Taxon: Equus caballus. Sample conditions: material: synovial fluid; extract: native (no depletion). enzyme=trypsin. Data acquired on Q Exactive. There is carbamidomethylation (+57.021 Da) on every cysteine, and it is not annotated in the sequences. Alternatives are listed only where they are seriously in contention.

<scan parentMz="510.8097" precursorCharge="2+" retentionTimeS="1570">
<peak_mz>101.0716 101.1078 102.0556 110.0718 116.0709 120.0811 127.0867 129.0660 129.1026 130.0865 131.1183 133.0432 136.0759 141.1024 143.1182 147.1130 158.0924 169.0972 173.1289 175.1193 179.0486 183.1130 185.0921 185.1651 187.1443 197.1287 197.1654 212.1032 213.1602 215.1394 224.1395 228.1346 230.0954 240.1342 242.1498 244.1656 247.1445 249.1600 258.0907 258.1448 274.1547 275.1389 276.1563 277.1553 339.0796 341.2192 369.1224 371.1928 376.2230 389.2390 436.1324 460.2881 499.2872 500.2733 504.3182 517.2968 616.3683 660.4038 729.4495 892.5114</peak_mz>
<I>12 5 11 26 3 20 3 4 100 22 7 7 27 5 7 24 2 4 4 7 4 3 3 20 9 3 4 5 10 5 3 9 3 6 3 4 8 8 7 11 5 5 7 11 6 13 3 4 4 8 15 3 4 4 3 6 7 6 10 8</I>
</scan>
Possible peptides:
* KYLVQLEK, secure
Modifications: none
Chemical formula: C48H81N11O13
Mass error: +3.2 ppm
Explained intensity: 54%
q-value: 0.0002
Organism: Equus caballus
Stretches of unproven order: none
Marked peaks: 101.0716 Q immonium, 101.1078 a1, 102.0556 E immonium, 129.1026 y1-H2O, 130.0865 y1-NH3, 136.0759 Y immonium, 147.1130 y1, 258.1448 y2-H2O, 274.1547 b2-H2O, 275.1389 b2-NH3, 276.1563 y2, 341.2192 internal LVQ, 371.1928 internal QLE, 376.2230 internal YLV, 389.2390 y3, 499.2872 y4-H2O, 500.2733 y4-NH3, 504.3182 b4, 517.2968 y4, 616.3683 y5, 729.4495 y6, 892.5114 y7